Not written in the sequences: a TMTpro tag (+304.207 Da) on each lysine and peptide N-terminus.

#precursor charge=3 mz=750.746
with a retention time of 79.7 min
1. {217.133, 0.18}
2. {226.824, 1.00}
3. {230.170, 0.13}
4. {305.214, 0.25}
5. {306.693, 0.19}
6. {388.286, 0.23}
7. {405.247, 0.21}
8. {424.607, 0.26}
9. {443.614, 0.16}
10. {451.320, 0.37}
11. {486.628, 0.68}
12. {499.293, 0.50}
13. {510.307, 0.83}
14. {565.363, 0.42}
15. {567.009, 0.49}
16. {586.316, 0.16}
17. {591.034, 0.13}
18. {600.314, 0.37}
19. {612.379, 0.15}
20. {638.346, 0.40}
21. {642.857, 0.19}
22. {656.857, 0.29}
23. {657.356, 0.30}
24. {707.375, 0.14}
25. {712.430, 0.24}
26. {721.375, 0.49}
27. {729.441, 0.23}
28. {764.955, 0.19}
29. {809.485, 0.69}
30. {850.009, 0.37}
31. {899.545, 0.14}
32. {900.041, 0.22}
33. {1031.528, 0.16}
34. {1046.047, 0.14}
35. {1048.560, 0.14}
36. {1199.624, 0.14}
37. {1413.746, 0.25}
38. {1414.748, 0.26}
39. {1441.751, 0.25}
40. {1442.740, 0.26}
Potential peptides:
#1 MREFYPALEPFNK, 0.99
Modified residues: only the fixed ones; Elemental formula: C93[13C]14H162N20[15N]4O26S; Bonds covered: 7 of 12; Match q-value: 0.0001; From protein: Proline iminopeptidase (pip, Q6MHR0); Location: 1-13; Species: Bdellovibrio bacteriovorus; Residues whose order the peaks leave open: M1-Y5, P6-A7
Peak identities:
451.32	y1
565.36	y2
712.43	y3
809.49	y4
405.25	y4++
1031.53	b5
1199.62	b7
600.31	b7++
656.86	b8++
1441.75	b9
721.38	b9++
1413.75	a9
305.21	whole tag
657.36	b8++ 13C
1414.75	a9 13C

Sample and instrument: Species of origin: Bdellovibrio bacteriovorus HD100. Sample details: strain: HD100 and K-12 MG1655; material: cell pellet; genotype: wild type; medium: Ca/HEPES buffer. enzyme=trypsin. The mass spectrometer used for acquisition was Orbitrap Fusion Lumos.